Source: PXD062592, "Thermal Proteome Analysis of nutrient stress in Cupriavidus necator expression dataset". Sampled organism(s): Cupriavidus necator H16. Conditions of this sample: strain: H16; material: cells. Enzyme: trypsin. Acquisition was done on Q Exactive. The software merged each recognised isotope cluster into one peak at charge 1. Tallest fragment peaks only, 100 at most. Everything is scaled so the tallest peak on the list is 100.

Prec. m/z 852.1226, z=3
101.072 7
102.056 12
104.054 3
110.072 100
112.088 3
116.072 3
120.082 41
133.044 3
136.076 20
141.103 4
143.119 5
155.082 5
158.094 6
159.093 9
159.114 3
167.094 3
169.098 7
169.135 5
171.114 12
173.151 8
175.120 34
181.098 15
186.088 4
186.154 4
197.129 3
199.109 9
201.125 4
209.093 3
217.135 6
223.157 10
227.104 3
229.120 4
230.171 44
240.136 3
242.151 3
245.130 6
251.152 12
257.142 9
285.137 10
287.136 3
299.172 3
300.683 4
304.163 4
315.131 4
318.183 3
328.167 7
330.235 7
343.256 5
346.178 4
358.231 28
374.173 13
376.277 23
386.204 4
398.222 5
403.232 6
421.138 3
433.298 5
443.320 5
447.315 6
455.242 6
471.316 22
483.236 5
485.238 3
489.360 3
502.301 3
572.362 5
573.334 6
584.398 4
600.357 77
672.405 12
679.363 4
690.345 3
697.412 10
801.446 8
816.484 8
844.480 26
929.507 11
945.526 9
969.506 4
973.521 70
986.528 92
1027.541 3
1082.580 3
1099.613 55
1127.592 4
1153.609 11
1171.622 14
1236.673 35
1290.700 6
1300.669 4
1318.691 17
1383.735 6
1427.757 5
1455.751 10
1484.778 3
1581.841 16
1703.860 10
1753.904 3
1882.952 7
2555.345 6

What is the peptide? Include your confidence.
[+229.1629]-QIEPFEPTFHLGQEVAVVER - 99%

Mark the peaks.
immonium Q 101.072
immonium E 102.056
immonium H 110.072
immonium R-NH3 112.088
immonium F 120.082
int LG-CO 143.119
y1-NH3 158.094
int LG 171.114
y1 175.120
int PT-H2O 181.098
int GQ 186.088
int PT 199.109
int EV-CO 201.125
int EP-H2O 209.093
int PF-CO 217.135
int HL-CO 223.157
int EP 227.104
int EV 229.120
tag ion 230.171
int PF 245.130
int HL 251.152
int FH-CO 257.142
int FH 285.137
y2-NH3 287.136
int LGQ 299.172
y2 304.163
int GQE 315.131
int PTF-H2O 328.167
a1 330.235
int PTF 346.178
b1 358.231
int EPF 374.173
y3-NH3 386.204
int FHL 398.222
y3 403.232
a2 443.320
int FHLG 455.242
b2 471.316
int PTFH 483.236
y4 502.301
a3 572.362
y5 573.334
b3 600.357
y6 672.405
b4 697.412
y7 801.446
a5 816.484
b5 844.480
y8 929.507
a6 945.526
y9-NH3 969.506
b6 973.521
y9 986.528
y10-NH3 1082.580
y10 1099.613
b8-H2O 1153.609
b8 1171.622
y11 1236.673
a9 1290.700
b9-H2O 1300.669
b9 1318.691
y12 1383.735
a10 1427.757
b10 1455.751
y13 1484.778
y14 1581.841
b13 1753.904
b14 1882.952